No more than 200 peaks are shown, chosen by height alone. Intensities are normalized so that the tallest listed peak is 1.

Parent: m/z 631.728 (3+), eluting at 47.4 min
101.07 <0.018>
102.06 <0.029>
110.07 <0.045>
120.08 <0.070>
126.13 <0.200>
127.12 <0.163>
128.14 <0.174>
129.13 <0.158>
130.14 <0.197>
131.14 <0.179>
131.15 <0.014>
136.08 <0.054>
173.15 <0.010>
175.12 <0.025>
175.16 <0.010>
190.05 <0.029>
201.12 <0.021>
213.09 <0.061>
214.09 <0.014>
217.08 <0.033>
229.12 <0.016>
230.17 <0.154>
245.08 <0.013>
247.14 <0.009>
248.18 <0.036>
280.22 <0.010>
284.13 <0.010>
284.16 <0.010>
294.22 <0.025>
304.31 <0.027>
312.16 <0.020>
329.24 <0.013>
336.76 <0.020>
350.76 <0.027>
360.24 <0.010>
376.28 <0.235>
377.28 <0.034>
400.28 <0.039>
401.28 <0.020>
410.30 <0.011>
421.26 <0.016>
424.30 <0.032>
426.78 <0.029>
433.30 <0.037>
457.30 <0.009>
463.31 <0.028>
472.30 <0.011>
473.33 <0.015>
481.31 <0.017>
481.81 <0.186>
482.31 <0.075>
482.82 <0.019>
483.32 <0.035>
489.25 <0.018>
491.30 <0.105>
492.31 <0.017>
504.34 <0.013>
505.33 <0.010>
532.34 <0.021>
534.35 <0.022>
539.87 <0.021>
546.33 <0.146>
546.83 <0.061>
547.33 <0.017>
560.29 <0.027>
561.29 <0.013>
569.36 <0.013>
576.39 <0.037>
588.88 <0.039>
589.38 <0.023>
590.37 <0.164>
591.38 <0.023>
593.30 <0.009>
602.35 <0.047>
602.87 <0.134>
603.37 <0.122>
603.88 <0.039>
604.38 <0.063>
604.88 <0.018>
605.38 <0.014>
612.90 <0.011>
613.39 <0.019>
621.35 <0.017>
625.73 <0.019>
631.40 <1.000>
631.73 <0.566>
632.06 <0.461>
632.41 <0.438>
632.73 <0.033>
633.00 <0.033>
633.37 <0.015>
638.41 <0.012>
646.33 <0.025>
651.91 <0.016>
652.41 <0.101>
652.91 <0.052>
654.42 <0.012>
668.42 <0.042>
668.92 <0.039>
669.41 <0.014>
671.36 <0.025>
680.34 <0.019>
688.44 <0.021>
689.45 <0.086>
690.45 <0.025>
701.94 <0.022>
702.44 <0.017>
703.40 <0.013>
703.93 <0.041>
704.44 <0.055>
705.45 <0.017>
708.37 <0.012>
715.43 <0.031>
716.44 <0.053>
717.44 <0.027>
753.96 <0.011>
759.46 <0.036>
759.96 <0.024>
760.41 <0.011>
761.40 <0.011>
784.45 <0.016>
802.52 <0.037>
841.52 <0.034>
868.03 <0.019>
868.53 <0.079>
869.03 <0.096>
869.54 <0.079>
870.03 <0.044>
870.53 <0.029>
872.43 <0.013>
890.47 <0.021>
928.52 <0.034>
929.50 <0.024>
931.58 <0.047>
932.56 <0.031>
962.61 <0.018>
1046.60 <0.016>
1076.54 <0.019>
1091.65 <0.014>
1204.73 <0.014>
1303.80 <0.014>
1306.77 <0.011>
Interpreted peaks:
m/z 376.28: y1
m/z 491.30: y2
m/z 590.37: y3
m/z 689.45: y4
m/z 802.52: y5
m/z 1046.60: y7
m/z 294.22: b1++
m/z 350.76: b2++
m/z 424.30: b3++
m/z 962.61: b4
m/z 481.81: b4++
m/z 1091.65: b5
m/z 546.33: b5++
m/z 1204.73: b6
m/z 602.87: b6++
m/z 1303.80: b7
m/z 652.41: b7++
m/z 701.94: b8++
m/z 759.46: b9++
m/z 625.73: parent-H2O+++
m/z 631.73: parent+++
m/z 217.08: internal DE-CO
m/z 245.08: internal DE
m/z 102.06: imm. E
m/z 120.08: imm. F
m/z 230.17: whole tag
m/z 126.13: tag reporter
m/z 127.12: tag reporter
m/z 128.14: tag reporter
m/z 129.13: tag reporter
m/z 130.14: tag reporter
m/z 131.14: tag reporter
m/z 131.15: tag reporter
m/z 377.28: y1 M+1
m/z 482.31: b4++ M+1
m/z 492.31: y2 M+1
m/z 546.83: b5++ M+1
m/z 547.33: b5++ M+2
m/z 591.38: y3 M+1
m/z 632.06: parent+++ M+1
m/z 652.91: b7++ M+1
m/z 690.45: y4 M+1
m/z 702.44: b8++ M+1
m/z 759.96: b9++ M+1
First choice: (tmt)-K(tmt)LFDELVVDK(tmt) (firm, 99%)
PTMs: a TMT 6/10/11-plex tag on the N-terminus, a TMT 6/10/11-plex tag on K1 and a TMT 6/10/11-plex tag on K10; Monoisotopic mass: 1892.1591 Da; Share of listed intensity explained: 51%; Cleavages seen: 9 of 9; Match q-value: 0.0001; Stretches of unproven order: none

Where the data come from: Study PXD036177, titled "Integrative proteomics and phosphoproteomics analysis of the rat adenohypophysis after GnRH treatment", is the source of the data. Material from Rattus norvegicus was analysed. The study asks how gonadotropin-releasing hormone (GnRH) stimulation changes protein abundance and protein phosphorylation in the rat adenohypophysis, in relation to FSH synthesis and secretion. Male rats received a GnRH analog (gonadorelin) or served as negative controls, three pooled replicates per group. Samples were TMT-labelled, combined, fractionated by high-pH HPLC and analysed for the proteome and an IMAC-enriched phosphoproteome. Experimental condition: material: adenohypophysis; multiplexed conditions: negative control and GnRH (gonadorelin) treated. Enzymatic digestion was performed using trypsin. Fragmentation: HCD; instrument: Q Exactive HF.